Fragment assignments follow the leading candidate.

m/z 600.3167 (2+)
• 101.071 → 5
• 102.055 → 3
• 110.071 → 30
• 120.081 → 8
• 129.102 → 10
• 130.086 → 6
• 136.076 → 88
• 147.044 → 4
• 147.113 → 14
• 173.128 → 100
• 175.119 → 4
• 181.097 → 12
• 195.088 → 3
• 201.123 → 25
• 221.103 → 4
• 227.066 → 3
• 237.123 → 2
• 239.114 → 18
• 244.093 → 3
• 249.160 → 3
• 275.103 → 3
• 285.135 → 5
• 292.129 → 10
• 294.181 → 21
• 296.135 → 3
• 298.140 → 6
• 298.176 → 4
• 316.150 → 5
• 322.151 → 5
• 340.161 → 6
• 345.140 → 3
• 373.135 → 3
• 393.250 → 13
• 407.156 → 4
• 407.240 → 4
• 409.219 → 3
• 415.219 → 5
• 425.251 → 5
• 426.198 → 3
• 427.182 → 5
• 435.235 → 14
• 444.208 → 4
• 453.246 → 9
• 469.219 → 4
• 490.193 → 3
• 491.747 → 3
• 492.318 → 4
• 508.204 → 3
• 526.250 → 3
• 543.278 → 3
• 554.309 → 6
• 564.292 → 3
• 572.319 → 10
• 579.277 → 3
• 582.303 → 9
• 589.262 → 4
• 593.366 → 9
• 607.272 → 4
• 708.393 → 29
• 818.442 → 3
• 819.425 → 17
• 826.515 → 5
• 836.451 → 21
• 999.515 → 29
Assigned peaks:
m/z 101.07: imm Q
m/z 120.08: imm F
m/z 129.10: y1-H2O
m/z 130.09: y1-NH3
m/z 136.08: imm Y
m/z 147.11: y1
m/z 173.13: a2
m/z 201.12: b2
m/z 244.09: internal QD
m/z 292.13: internal YQ
m/z 294.18: y2
m/z 298.14: internal DTV-H2O
m/z 316.15: internal DTV
m/z 345.14: internal QDT
m/z 393.25: y3
m/z 407.16: internal YQD
m/z 415.22: internal DTVV
m/z 444.21: internal QDTV
m/z 491.75: y8-NH3^2
m/z 492.32: y4
m/z 508.20: internal YQDT
m/z 579.28: a5
m/z 589.26: b5-H2O
m/z 593.37: y5
m/z 607.27: b5
m/z 708.39: y6
m/z 818.44: y7-H2O
m/z 819.43: y7-NH3
m/z 836.45: y7
m/z 999.52: y8
Possible peptides:
- SLYQDTVVFK - 99%
Modifications: none | Elemental formula: C56H86N12O17 | Precursor error: -3.8 ppm | Matched intensity: 69% | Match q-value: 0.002 | Observed mass: 1198.619 Da | Order not fixed by the main ion series: S1-L2

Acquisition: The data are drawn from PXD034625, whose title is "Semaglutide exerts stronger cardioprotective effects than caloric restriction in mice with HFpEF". Species of origin: Mus musculus. Cleavage enzyme: trypsin. Spectra were acquired by HCD fragmentation.